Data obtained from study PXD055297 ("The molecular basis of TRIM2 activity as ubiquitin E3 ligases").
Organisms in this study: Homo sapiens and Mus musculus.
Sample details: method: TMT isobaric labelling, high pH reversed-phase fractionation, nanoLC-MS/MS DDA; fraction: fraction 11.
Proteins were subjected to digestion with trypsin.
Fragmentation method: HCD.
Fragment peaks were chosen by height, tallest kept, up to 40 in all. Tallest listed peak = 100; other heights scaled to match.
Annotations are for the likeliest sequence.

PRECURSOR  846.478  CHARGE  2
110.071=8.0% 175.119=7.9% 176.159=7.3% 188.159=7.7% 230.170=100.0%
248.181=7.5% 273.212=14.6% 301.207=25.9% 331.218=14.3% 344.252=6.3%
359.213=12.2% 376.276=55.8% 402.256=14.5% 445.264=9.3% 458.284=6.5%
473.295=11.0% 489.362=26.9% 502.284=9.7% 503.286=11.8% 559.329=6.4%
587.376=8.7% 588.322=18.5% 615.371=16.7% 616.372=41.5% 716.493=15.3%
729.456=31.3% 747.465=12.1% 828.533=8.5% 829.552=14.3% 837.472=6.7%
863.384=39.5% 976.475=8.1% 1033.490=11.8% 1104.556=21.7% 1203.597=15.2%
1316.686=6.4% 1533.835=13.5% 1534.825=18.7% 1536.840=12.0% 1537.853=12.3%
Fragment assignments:
m/z 376.276: y1+ +K[TMT6plex]
m/z 489.362: y2+ +L
m/z 716.493: y5+ +GAV
m/z 301.207: b1+ +[TMT6plex]-A
m/z 402.256: b2+ +T
m/z 473.295: b3+ +A
m/z 588.322: b4+ +D
m/z 863.384: b6+ +C[Carbamidomethyl]D
m/z 976.475: b7+ +L
m/z 1033.490: b8+ +G
m/z 1203.597: b10+ +AV
m/z 1316.686: b11+ +L
m/z 273.212: a1+
m/z 837.472: precursor-H2O++
m/z 230.170: intact tag
Top candidate: [TMT6plex]-ATADC[Carbamidomethyl]DLGAVLK[TMT6plex] (90%)
Modified residues: a TMT 6/10/11-plex tag on the N-terminus, carbamidomethylation on C5 and a TMT 6/10/11-plex tag on K12
Calculated mass: 1690.9330 Da
Backbone bonds with an ion: 9 of 11
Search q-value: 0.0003
Measured neutral mass: 1690.941 Da
Specificity: one end was not made by the enzyme
Residues whose order the peaks leave open: C5-D6, A9-V10